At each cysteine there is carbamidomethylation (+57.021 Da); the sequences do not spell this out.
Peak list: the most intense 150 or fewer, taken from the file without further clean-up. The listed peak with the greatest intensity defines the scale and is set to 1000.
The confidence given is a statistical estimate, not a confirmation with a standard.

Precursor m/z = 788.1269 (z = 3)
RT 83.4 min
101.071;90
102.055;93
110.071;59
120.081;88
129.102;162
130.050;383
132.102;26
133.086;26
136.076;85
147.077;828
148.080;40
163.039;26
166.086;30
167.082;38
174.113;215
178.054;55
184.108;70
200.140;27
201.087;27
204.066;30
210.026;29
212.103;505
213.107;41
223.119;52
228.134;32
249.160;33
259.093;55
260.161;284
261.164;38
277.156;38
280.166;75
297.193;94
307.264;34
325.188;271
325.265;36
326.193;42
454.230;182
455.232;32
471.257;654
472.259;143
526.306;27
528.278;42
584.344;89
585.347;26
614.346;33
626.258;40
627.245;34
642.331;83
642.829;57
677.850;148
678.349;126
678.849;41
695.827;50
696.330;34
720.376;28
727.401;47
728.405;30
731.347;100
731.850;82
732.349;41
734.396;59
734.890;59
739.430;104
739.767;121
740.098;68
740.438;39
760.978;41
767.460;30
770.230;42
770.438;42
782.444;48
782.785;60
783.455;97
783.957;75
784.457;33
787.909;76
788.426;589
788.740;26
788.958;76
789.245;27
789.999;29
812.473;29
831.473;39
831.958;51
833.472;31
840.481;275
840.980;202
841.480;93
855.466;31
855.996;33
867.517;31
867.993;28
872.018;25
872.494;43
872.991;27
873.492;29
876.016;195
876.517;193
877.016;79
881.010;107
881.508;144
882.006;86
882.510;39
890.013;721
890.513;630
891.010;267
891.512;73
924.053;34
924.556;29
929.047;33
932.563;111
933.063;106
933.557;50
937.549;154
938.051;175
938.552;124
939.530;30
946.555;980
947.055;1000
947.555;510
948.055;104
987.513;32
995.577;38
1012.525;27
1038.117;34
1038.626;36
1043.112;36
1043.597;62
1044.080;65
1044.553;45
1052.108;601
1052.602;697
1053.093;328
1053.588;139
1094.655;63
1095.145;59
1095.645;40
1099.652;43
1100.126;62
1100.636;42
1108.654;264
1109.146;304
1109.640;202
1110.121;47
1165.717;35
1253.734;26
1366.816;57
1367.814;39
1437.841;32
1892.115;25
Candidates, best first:
1. EELNKLLGRVTIAQGGVLPNIQ (confidence 0.90)
Calculated mass: 2361.3380 Da; Precursor mass error: +8.8 ppm; Matched intensity: 67%; Cleavages seen: 11 of 21; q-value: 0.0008; Observed mass: 2361.359 Da; Stretches of unproven order: L3-L6, G8-T11, G15-V17, P19-N20
Peak identities:
101.07  immonium Q
102.06  a1
130.05  y1-NH3
147.08  y1
148.08  y1+i
184.11  internal PN-CO
200.14  internal LN-CO
212.10  internal PN
213.11  internal PN+i
228.13  internal LN
259.09  b2
260.16  y2
261.16  y2+i
325.19  internal LPN
326.19  internal LPN+i
454.23  y4-NH3
455.23  y4-NH3+i
471.26  y4
472.26  y4+i
584.34  y5
585.35  y5+i
727.40  b6
728.41  b6+i
782.44  prec-NH3^3
782.79  prec-NH3^3+i
783.46  b14^2
783.96  b14^2+i
784.46  b14^2+2i
831.47  b16-H2O^2
831.96  b16-NH3^2
840.48  b7
841.48  b7+i
881.01  b17-H2O^2
881.51  b17-NH3^2
882.01  b17-NH3^2+i
882.51  b17-NH3^2+2i
890.01  b17^2
890.51  b17^2+i
891.01  b17^2+2i
891.51  b17^2+3i
937.55  b18-H2O^2
938.05  b18-H2O^2+i
938.55  b18-H2O^2+2i
946.56  b18^2
947.06  b18^2+i
947.56  b18^2+2i
948.06  b18^2+3i
1043.11  b20-H2O^2
1043.60  b20-NH3^2
1052.11  b20^2
1052.60  b20^2+i
1099.65  b21-H2O^2
1100.13  b21-NH3^2
1100.64  b21-NH3^2+i
1108.65  b21^2
1109.15  b21^2+i
1109.64  b21^2+2i
1253.73  b11
1366.82  b12
1367.81  b12+i
1437.84  b13
1892.12  b18

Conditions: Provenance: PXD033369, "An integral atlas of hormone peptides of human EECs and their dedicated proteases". Sample species: Homo sapiens. Sample conditions: genotype: CPE knockout. No protease step here; the peptides were measured undigested. Spectra from Orbitrap Exploris 480.